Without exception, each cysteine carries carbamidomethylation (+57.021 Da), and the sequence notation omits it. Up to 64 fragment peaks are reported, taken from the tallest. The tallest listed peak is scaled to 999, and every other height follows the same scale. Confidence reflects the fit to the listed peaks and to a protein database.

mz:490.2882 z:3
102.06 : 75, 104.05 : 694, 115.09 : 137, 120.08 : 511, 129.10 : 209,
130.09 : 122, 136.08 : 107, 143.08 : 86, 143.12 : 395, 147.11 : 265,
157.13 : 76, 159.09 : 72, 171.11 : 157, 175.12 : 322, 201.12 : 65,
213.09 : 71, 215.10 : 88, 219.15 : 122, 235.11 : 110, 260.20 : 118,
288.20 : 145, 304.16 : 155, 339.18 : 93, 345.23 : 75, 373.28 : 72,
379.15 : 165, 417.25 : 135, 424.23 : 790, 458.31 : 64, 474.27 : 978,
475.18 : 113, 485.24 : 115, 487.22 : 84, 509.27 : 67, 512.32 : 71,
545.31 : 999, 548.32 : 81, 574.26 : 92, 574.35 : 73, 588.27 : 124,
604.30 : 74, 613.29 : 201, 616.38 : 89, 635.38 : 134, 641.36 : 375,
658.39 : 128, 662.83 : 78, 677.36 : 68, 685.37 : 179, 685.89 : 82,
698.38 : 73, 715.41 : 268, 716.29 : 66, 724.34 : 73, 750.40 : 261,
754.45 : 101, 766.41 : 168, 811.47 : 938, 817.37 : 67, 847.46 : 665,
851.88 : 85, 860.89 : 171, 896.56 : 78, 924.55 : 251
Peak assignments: y1 +R = 175.12, y2 +E = 304.16, y3 +L = 417.25, y4 +G = 474.27, y5 +A = 545.31, y6 +L = 658.39, y7 +G = 715.41, b4 = 512.32, b5 +E = 641.36, b6 +L = 754.45, b7 +G = 811.47, b8 +L = 924.55, y7-NH3 = 698.38, b11-H2O++ = 574.35, a8 = 896.56, Imm-E = 102.06
Best candidate: LRLEELGLAGLER
How sure: 0.99
Calculated monoisotopic mass: 1467.8409 Da
Precursor error: +1.3 ppm
Share of listed intensity explained: 39%
Residues the ladder does not order: L1-E4

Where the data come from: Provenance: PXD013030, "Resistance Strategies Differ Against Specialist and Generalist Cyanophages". Sample conditions: organism: Synechococcus; treatment: cyanophage infection. Digestion protease: trypsin. Spectra from Q Exactive, fragmentation method HCD.